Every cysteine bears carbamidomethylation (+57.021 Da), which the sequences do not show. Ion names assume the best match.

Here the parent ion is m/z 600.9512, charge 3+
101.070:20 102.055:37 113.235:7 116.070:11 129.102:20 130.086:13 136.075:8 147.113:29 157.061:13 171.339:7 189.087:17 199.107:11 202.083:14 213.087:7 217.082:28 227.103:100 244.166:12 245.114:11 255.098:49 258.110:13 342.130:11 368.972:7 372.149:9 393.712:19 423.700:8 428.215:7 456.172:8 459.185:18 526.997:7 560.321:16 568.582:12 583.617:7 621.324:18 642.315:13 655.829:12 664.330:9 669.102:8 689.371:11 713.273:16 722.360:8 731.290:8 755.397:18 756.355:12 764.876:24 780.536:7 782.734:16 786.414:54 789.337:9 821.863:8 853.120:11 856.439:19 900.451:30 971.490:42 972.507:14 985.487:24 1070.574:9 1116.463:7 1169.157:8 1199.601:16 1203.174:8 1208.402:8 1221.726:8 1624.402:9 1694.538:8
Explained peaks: 147.113 (y1 +K), 560.321 (y4 +HYI), 689.371 (y5 +E), 786.414 (y6 +P), 393.712 (y6(2+)), 900.451 (y7 +N), 971.490 (y8 +A), 1070.574 (y9 +V), 1199.601 (y10 +E), 664.330 (y11(2+) +Q), 764.876 (y13(2+) +SN), 731.290 (b6), 129.102 (y1-H2O), 130.086 (y1-NH3), 655.829 (y11-NH3(2+)), 756.355 (y13-NH3(2+)), 255.098 (b2-H2O), 342.130 (b3-H2O), 456.172 (b4-H2O), 713.273 (b6-H2O), 116.070 (a1), 245.114 (a2), 189.087 (internal ES-CO), 199.107 (internal PE-CO), 202.083 (internal SN), 217.082 (internal ES), 227.103 (internal PE), 258.110 (internal QE), 372.149 (internal NQE), 428.215 (internal QEVA), 459.185 (internal ESNQ), 101.070 (imm(Q)), 102.055 (imm(E)), 136.075 (imm(Y))
Assignment: (ac)-TESNQEVANPEHYIK, firm
Mods: acetylation on the N-terminus
Chemical formula: C77H117N21O29
Theoretical neutral mass: 1799.8326 Da
Intensity explained: 69%
Protein: Eukaryotic translation initiation factor 4E (EIF4E, P06730)
Location: 22-36
Order taken from the database: T1-E2, S3-N4, H12-I14

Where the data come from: The specimen is from Homo sapiens. The digestion used trypsin. Frag. method: HCD.